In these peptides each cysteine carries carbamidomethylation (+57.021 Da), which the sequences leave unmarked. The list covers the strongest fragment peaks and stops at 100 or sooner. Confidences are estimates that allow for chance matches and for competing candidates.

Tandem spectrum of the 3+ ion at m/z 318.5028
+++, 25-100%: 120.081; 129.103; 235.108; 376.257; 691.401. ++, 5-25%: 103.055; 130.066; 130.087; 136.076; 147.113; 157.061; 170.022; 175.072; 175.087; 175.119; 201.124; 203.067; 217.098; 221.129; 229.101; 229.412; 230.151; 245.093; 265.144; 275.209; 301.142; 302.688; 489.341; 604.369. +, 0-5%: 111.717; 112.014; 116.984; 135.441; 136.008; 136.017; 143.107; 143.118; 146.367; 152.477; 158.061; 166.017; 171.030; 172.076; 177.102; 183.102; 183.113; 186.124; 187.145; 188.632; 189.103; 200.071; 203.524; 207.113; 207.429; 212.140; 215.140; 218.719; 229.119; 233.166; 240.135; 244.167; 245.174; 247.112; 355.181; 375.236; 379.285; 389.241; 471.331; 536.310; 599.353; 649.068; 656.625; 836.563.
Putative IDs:
1. DFSDITKK (99%)
Theoretical neutral mass: 952.4866 Da; Mass error: +0.0 ppm; Share of listed intensity explained: 67%; Species: Mus musculus
Interpreted peaks: 120.081: imm(F), 129.103: y1-H2O, 130.087: y1-NH3, 147.113: y1, 175.072: internal SD-CO, 187.145: internal IT-CO, 188.632: y3++, 201.124: internal DI-CO, 203.067: internal SD, 212.140: internal TK-H2O, 215.140: internal IT, 229.119: internal DI, 230.151: internal TK, 235.108: a2, 245.093: b2-H2O, 245.174: y4++, 275.209: y2, 302.688: y5++, 376.257: y3, 471.331: y4-H2O, 489.341: y4, 604.369: y5, 691.401: y6

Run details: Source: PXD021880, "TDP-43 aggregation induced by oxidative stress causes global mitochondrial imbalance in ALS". The origin of the sample is Mus musculus. The protein sample was treated with trypsin for digestion. The mass spectrometer was Q Exactive HF. Peaks come from MaxQuant's processed lists, in which most multiply charged fragments are given as 1+.